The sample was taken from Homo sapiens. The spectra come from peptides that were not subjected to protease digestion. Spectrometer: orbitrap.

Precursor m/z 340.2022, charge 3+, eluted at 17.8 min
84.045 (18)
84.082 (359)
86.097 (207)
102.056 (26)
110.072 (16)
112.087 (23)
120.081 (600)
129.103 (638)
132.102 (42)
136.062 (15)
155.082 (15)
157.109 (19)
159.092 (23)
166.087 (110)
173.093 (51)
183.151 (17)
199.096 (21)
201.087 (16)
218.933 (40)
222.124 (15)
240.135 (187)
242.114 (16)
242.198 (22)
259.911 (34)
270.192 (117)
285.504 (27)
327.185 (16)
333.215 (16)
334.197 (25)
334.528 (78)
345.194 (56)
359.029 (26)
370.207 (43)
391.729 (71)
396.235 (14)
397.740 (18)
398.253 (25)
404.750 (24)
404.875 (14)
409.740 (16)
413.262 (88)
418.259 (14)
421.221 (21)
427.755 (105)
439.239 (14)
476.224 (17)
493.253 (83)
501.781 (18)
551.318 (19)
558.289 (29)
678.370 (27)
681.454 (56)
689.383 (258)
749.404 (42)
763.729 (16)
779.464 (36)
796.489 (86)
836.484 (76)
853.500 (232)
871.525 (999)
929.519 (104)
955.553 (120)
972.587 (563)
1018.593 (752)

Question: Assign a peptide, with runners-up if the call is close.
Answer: RLAGKRNGF (prob. 0.99)

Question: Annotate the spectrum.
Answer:
  166.087 y1
  493.253 y4
  678.370 y6
  749.404 y7
  270.192 b2
  398.253 b4
  796.489 b7
  853.500 b8
  476.224 y4-NH3
  333.215 b6-NH3 2+
  779.464 b7-NH3
  836.484 b8-NH3
  418.259 b8-H2O 2+
  242.198 a2
  334.197 prec-H2O 3+
  334.528 prec-NH3 3+
  1018.593 prec
  413.262 internal AGKR
  84.082 immonium K-NH3
  86.097 immonium L/I
  112.087 immonium R-NH3
  120.081 immonium F

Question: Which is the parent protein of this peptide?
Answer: Guanylate-binding protein 4 (GBP4, Q96PP9), residues 72 to 80.

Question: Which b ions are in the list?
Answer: b2, b4, b7 and b8.

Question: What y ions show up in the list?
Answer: y1, y4, y6 and y7.